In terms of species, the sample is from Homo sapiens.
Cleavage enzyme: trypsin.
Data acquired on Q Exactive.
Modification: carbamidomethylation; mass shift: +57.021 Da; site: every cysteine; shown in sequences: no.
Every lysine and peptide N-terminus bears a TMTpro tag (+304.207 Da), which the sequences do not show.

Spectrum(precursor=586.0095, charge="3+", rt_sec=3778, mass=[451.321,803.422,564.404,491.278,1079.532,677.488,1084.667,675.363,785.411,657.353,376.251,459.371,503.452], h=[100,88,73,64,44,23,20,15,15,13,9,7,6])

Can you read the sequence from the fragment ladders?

Neutral mass 1755.007 Da (precursor m/z 586.0095, 3+).

The y series is read from the C-terminus and starts from water plus a proton (19.018):
y1 451.321: +432.303 = K(+304.21)
y2 564.404: +113.083 = L/I
y3 677.488: +113.084 = L/I
Interval from the last y ion to the full peptide (MH+): 1078.53 = an unassigned stretch

In the b series, reading runs from the N-terminus and begins at a proton (1.007):
b1 376.251: +375.244 = A with the terminal +304.21
b2 491.278: +115.027 = D
b4 675.363: +184.085 = a gap that could be P + S
b5 803.422: +128.059 = Q
b7 1079.532: +276.110 = a gap that could be E + F
Subtract the last b ion from the whole peptide (MH+, less water): 658.47 = an unassigned stretch

What the steps support is AD<184.085>Q<276.110>LLK; they leave the rest open. Leu and Ile weigh the same, so both are written L.

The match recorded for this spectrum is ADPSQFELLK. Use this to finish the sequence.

184.085 Da is PS, whose residues add up to 184.085.
276.110 Da is FE, whose residues add up to 276.111.
The whole peptide comes to 1755.006 Da, against 1755.007 measured.

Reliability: 0.99
Peak annotations: 451.321 is y1 | 564.404 is y2 | 677.488 is y3 | 376.251 is b1 | 491.278 is b2 | 675.363 is b4 | 803.422 is b5 | 1079.532 is b7 | 657.353 is b4-H2O | 785.411 is b5-H2O